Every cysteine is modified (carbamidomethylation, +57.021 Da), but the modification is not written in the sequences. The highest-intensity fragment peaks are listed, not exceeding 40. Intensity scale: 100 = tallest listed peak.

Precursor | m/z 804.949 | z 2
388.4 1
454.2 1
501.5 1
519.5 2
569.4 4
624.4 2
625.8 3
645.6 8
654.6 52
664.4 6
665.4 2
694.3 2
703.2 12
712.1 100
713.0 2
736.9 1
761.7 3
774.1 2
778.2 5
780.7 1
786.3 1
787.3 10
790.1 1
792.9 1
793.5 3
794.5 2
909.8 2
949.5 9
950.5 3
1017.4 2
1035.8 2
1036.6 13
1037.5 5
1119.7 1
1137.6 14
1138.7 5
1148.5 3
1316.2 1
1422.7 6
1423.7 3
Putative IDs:
#1 SVN(deam)GLTSGVEYLLKK: very strong, 98%
Modified residues: deamidation on N3
Calculated mass: 1607.8770 Da
Bonds covered: 8 of 14
Protein match: Dihydrolipoyl dehydrogenase (Q04933)
Measured neutral mass: 1607.883 Da
Residues whose order the peaks leave open: S1-V2, G8-V9, Y11-K15
Annotation: y(5)+ = 664.4 | y(6)+ = 793.5 | y(8)+ = 949.5 | y(9)+ = 1036.6 | y(10)+ = 1137.6 | y(10)++ = 569.4 | y(11)++ = 625.8 | y(12)++ = 654.6 | y(13)+ = 1422.7 | y(13)++ = 712.1 | y(12)-H2O++ = 645.6 | y(13)-H2O++ = 703.2 | b(5)-H2O+ = 454.2 | y(5)+ 13C = 665.4 | y(6)+ 13C = 794.5 | y(8)+ 13C = 950.5 | y(9)+ 13C = 1037.5 | y(10)+ 13C = 1138.7 | y(13)+ 13C = 1423.7

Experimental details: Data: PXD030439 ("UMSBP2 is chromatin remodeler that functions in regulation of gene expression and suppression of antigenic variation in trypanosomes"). Sample from Trypanosoma brucei. Sample details: material: cell lysate; treatment: affinity pull-down with TbUMSBP2 bait; extract: high-salt eluate, SDS-PAGE gel band, tryptic digest. The enzyme used for digestion was trypsin. Note that the data were acquired on LTQ Orbitrap with CID fragmentation. Fragment m/z values are accurate only to about 0.5.